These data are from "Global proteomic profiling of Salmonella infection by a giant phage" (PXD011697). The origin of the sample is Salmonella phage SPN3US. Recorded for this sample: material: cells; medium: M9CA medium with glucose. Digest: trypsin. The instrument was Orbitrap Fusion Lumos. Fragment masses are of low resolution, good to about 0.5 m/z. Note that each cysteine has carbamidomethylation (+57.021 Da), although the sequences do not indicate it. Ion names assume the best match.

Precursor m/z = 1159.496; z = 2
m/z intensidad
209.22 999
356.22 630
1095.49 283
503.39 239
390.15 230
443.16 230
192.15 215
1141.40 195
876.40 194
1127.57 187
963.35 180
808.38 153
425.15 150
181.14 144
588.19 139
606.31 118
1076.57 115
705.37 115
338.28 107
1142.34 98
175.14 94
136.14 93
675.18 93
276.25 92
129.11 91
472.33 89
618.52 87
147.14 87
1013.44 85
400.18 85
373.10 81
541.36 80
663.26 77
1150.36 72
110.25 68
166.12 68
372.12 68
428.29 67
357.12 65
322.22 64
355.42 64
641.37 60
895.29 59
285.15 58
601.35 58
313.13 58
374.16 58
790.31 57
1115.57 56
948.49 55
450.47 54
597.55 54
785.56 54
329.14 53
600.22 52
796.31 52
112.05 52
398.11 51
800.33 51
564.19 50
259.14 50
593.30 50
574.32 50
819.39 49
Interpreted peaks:
147.14	y1
276.25	y2
390.15	y3
503.39	y4
618.52	y5
705.37	y6
819.39	y7
876.40	y8
963.35	y9
1076.57	y10
209.22	b2
356.22	b3
443.16	b4
606.31	b5
808.38	b7
895.29	b8
1095.49	b10
129.11	y1-H2O
259.14	y2-NH3
372.12	y3-H2O
373.10	y3-NH3
600.22	y5-H2O
601.35	y5-NH3
338.28	b3-H2O
425.15	b4-H2O
588.19	b5-H2O
675.18	b6-H2O
790.31	b7-H2O
948.49	b9-H2O
181.14	a2
110.25	immonium H
136.14	immonium Y
357.12	b3 13C
Best match: AHFSYSDSAEM[Oxidation]LSGNSDLNEK - 0.99
Modifications: oxidation on M11
Calculated monoisotopic mass: 2316.9805 Da
Cleavages seen: 17 of 20
Residues the ladder does not order: A1-H2, S6-D7, A9-E10